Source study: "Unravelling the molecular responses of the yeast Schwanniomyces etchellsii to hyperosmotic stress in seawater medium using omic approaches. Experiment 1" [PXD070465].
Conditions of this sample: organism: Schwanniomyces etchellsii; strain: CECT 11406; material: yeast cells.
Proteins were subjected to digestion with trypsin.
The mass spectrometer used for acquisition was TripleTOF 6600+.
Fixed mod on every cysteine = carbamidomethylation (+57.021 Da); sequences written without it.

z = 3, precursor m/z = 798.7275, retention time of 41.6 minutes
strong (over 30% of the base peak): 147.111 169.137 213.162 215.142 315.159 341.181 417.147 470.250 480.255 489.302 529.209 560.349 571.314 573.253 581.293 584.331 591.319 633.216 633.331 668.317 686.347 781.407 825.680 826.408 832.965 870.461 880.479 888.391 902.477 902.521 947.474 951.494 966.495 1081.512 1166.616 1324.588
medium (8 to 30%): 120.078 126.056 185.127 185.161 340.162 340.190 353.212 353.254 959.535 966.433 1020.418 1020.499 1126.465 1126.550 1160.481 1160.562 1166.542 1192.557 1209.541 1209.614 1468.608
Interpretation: NTVEEILASLDQDGSDFALQTK 0.90
Elemental formula: C102H164N26O40
Theoretical neutral mass: 2393.1598 Da
Share of listed intensity explained: 39%
Neutral mass: 2393.161 Da
Residues whose order the peaks leave open: N1-E5, L7-A8, S9-L10, D11-Q12, G14-F17, L19-T21
Peak annotations: {"y1": 147.11, "y4": 489.30, "y5": 560.35, "y9": 966.50, "y10": 1081.51, "y12": 1324.59, "b5": 573.25, "b6": 686.35, "b8": 870.46, "y11-NH3": 1192.56, "y17-H2O++": 902.48, "b6-H2O": 668.32, "b7-H2O": 781.41}